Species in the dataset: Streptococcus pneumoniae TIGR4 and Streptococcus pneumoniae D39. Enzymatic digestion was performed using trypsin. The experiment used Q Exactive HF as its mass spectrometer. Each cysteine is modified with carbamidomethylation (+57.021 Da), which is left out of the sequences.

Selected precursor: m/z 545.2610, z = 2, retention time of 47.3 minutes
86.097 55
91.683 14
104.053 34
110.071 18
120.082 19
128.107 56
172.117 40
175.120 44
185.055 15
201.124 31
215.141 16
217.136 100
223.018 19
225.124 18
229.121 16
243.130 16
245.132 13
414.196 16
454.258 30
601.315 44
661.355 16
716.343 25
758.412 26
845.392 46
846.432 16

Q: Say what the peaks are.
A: y1 +R 175.120, y4 +HAA 454.258, y5 +F 601.315, y6 +D 716.343, y7 +E 845.392, b2 +ML 245.132, y7-H2O++ 414.196, a2 217.136, imm L/I 86.097, imm M 104.053, imm H 110.071, imm F 120.082

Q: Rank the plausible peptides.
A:
1. MLEDFHAAR | 0.99

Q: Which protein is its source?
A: UPF0371 protein SPD_0310 (SPD_0310, Q04MC1, Streptococcus pneumoniae), residues 38 to 46.